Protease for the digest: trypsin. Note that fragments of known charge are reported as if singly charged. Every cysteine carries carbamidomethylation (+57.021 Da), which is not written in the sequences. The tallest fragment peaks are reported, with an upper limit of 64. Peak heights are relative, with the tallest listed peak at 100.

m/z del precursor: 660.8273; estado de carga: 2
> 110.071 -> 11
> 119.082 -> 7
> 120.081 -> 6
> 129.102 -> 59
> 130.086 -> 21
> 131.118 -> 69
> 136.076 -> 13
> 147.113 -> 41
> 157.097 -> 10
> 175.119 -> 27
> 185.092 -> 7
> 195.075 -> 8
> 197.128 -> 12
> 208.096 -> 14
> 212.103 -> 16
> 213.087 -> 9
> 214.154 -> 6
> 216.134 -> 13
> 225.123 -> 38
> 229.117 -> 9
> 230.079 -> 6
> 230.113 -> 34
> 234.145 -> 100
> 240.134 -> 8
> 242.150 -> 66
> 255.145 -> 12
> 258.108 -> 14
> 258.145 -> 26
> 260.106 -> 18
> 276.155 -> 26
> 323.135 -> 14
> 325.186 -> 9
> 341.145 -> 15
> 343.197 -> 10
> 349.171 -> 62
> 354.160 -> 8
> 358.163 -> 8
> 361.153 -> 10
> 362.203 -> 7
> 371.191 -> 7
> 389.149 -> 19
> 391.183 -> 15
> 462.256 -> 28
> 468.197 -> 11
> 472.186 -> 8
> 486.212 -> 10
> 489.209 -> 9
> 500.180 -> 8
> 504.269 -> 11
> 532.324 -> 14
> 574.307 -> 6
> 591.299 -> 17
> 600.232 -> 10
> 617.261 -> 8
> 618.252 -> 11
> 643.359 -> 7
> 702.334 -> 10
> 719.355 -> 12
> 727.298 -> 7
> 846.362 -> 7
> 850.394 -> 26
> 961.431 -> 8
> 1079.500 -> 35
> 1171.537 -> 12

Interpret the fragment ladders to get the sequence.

A precursor at m/z 660.8273 with charge 2+ means a neutral mass of 1319.640 Da.

y series, read from the C-terminus, beginning at water plus a proton (19.018):
y1 147.113: +128.095 = K
y2 234.145: +87.032 = S
y3 349.171: +115.026 = a mass that would fit D
y4 462.256: +113.085 = L/I
y5 591.299: +129.043 = E
y6 719.355: +128.056 = Q
y7 850.394: +131.039 = M
y9 1079.500: +229.106 = perhaps Q + T (order unknown)
What remains between the final y ion and the whole peptide (MH+)? 241.15 = perhaps L/I + Q (order unknown)

From a start of one proton (1.007), the b ions read from the N-terminal end:
b2 242.150: +241.143 = perhaps L/I + Q (order unknown)
b3 343.197: +101.047 = T

From b 343.197, y 850.394 and the neutral mass: 128.06 = Q

From these steps alone: [241.143]TQMQEL[115.026]SK. Each L may be isoleucine.

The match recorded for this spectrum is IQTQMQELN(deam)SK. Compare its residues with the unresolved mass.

IQ accounts for the 241.143 gap (calc. 241.143).
N(deam) accounts for the 115.026 gap (calc. 115.027).
Peptide mass: 1319.639 Da (calculated).

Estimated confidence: near certain, 99%
Peak labels: 129.102 is y1-18, 130.086 is y1-17, 147.113 is y1, 212.103 is int QT-18, 214.154 is a2, 216.134 is y2-18, 225.123 is b2-17, 229.117 is int LN(deam), 230.113 is int QT, 234.145 is y2, 242.150 is b2, 258.108 is int QE, 260.106 is int QM, 325.186 is b3-18, 343.197 is b3, 349.171 is y3, 358.163 is int ELN(deam), 361.153 is int TQM, 371.191 is int QEL, 389.149 is int MQE, 462.256 is y4, 489.209 is int QTQM, 591.299 is y5, 702.334 is y6-17, 719.355 is y6, 850.394 is y7, 961.431 is y8-17, 1079.500 is y9